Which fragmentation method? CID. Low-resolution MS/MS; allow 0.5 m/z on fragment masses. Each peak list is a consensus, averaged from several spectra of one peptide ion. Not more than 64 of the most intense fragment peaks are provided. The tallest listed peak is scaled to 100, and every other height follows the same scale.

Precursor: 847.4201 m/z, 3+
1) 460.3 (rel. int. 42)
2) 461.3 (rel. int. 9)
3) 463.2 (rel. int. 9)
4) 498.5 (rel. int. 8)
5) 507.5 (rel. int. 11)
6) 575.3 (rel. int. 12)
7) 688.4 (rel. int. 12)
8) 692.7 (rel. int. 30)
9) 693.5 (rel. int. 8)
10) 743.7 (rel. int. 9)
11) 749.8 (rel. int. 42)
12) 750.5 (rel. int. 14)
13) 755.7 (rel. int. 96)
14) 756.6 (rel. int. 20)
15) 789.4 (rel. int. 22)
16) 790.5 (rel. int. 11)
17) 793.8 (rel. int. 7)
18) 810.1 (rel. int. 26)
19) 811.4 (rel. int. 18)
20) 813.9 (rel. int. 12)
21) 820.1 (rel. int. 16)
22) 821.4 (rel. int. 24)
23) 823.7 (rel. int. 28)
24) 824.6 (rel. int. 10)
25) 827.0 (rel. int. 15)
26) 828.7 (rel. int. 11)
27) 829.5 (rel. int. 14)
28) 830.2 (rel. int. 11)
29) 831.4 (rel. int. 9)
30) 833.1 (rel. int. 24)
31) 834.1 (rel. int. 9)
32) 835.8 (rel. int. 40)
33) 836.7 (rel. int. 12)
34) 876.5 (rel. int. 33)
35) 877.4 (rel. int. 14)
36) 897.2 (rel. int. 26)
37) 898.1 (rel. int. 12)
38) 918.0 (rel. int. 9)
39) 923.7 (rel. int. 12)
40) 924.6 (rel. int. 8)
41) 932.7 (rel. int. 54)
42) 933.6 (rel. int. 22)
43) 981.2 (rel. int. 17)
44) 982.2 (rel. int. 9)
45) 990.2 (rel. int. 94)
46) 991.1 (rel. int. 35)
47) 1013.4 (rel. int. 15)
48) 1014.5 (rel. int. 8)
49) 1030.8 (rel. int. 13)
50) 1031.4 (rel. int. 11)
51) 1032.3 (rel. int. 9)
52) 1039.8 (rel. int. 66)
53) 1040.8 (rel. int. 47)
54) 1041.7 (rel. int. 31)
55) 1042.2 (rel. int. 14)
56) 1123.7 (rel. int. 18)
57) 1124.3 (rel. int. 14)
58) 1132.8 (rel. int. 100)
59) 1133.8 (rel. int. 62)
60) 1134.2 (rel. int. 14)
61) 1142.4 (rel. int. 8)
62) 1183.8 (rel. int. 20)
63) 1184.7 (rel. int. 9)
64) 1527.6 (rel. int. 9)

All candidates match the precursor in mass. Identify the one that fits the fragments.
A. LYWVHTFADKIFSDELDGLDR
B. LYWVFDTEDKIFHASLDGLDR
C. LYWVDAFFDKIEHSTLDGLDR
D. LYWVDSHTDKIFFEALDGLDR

Answer: C, LYWVDAFFDKIEHSTLDGLDR.

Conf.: high
Ions assigned: 460.3 y4, 461.3 y4 M+1, 463.2 b3, 498.5 y9-H2O^2, 507.5 y9^2, 575.3 y5, 688.4 y6, 692.7 y12^2, 749.8 y13^2, 755.7 y19^3 or b12-H2O^2, 789.4 y7, 790.5 y7 M+1, 810.1 y20^3, 823.7 y14^2, 833.1 b13^2, 876.5 y8, 877.4 y8 M+1, 897.2 y15^2, 918.0 b15-H2O^2, 932.7 y16^2, 981.2 y17-H2O^2, 990.2 y17^2, 1013.4 y9, 1014.5 y9 M+1, 1039.8 y18^2, 1123.7 y19-H2O^2, 1132.8 y19^2, 1142.4 y10, 1183.8 b20^2, 1527.6 b12